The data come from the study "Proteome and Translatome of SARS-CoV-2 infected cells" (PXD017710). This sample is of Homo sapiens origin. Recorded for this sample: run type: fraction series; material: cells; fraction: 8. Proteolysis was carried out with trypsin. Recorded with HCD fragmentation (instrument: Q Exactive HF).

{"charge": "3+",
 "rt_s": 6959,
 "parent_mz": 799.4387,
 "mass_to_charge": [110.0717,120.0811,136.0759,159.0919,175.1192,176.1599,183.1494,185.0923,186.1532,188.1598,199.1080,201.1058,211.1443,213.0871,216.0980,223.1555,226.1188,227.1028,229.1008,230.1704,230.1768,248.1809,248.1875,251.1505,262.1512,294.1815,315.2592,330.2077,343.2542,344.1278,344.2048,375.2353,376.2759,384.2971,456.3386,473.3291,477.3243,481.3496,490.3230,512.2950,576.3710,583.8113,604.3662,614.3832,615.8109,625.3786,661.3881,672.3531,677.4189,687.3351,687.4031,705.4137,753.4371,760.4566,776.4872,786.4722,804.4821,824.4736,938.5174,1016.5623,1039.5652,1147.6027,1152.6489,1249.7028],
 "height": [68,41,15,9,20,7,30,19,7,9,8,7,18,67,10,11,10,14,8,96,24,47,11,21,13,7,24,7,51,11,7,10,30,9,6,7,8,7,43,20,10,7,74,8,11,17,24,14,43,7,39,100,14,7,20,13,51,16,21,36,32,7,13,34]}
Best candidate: [TMT6plex]-IFNTVPDMPLTNAQLHLSR
ID confidence: 99%
PTMs: a TMT 6/10/11-plex tag on the N-terminus; Molecular formula: C104[13C]4H175N28[15N]O30S; Error: +2.4 ppm; Source protein: Rho GTPase-activating protein 26 (ARHGAP26, Q9UNA1); Taxon: Homo sapiens; Precursor neutral mass: 2395.294 Da
Peaks accounted for:
705.41	b4
230.17	cleaved tag
604.37	b3
110.07	imm H
213.09	internal PD
343.25	b1
804.48	b5
677.42	a4
490.32	b2
120.08	imm F
687.40	b4-H2O
1016.56	b7
1249.70	y11
1039.57	y9
183.15	internal PL-CO
315.26	a1
938.52	y8
251.15	internal LH
175.12	y1
512.30	y4
776.49	a5
185.09	internal PD-CO
211.14	internal PL
625.38	y5
824.47	y7
753.44	y6
1152.65	y10
786.47	b5-H2O
262.15	y2
223.16	internal LH-CO
344.13	internal PDM
216.10	internal NT
375.24	y3
576.37	a3
229.10	internal MP
201.11	internal MP-CO
1147.60	b8